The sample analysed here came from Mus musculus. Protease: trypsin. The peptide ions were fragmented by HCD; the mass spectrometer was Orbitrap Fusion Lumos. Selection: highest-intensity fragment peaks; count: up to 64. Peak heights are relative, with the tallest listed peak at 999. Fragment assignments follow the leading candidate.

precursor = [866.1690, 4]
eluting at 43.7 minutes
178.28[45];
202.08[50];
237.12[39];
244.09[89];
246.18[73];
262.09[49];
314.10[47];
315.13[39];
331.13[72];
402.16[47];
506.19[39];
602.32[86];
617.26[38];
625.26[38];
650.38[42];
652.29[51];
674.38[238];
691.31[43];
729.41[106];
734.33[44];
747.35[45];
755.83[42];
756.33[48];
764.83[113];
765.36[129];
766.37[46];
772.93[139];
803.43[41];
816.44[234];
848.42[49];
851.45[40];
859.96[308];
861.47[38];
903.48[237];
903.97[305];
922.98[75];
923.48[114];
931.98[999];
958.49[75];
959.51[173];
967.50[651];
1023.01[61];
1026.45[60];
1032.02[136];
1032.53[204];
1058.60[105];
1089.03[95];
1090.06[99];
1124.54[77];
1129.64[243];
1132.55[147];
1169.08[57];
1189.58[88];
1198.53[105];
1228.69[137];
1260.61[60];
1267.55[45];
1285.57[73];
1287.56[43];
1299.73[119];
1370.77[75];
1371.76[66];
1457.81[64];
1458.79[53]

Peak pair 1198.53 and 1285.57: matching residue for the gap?
The two peaks differ by 87.04; this matches serine (S), residue mass 87.03.

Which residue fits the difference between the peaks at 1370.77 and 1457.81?
The residue mass of serine (S) is 87.03, which matches the gap of 87.04.

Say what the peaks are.
202.08 → internal SN
244.09 → internal NE
246.18 → y2
262.09 → internal TC[+57.0215]
315.13 → internal NEA
331.13 → internal SNE
402.16 → internal ASNE
602.32 → b6
650.38 → y12²⁺
674.38 → y6
691.31 → b13-H2O²⁺
729.41 → y14²⁺
755.83 → b14-H2O²⁺
756.33 → b14-NH3²⁺
764.83 → b14²⁺
772.93 → y15²⁺
803.43 → y7
816.44 → y16²⁺
848.42 → b8-H2O
851.45 → y17-NH3²⁺
859.96 → y17²⁺
903.48 → y18²⁺
922.98 → y19-H2O²⁺
923.48 → y19-NH3²⁺
931.98 → y19²⁺
958.49 → y20-H2O²⁺
959.51 → y8
967.50 → y20²⁺
1023.01 → y21-H2O²⁺
1026.45 → b9
1032.02 → y21²⁺
1032.53 → y21²⁺ 13C
1058.60 → y9
1089.03 → y22²⁺
1129.64 → y10
1132.55 → y23²⁺
1198.53 → b11
1228.69 → y11
1267.55 → b12-H2O
1285.57 → b12
1299.73 → y12
1370.77 → y13
1457.81 → y14

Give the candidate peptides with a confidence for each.
LKDSGTYTC[+57.0215]TASNEAGSSSSSAAVAVREPPSFVK
Probability correct: 0.99